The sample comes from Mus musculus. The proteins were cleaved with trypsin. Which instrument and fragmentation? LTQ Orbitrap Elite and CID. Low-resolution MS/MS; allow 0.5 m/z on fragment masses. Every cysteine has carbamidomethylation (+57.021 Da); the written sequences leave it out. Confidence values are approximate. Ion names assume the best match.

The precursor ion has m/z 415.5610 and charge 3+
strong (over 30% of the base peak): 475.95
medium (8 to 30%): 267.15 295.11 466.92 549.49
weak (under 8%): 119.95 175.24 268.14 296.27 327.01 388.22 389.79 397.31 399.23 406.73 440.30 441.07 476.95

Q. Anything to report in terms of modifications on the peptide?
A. No modification to report.

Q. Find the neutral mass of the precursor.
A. In daltons, 1243.661, from (m/z − 1.00728) × 3.

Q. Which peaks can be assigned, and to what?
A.
  440.30 y(8)^2+
  475.95 y(9)^2+
  549.49 y(10)^2+
  295.11 b(2)
  267.15 a(2)
  466.92 y(9)-H2O^2+ or b(4)

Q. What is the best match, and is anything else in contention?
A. {"FFATFDKAVAK": "99%"}

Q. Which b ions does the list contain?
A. b2.

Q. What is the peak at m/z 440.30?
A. Assignment for m/z 440.30: y(8)^2+, i.e. the last 8 residues (TFDKAVAK), charge 2+.

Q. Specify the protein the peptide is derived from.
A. Calsequestrin-2 (Casq2, O09161), residues 195 to 205.

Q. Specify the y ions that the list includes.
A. y8, y9 and y10.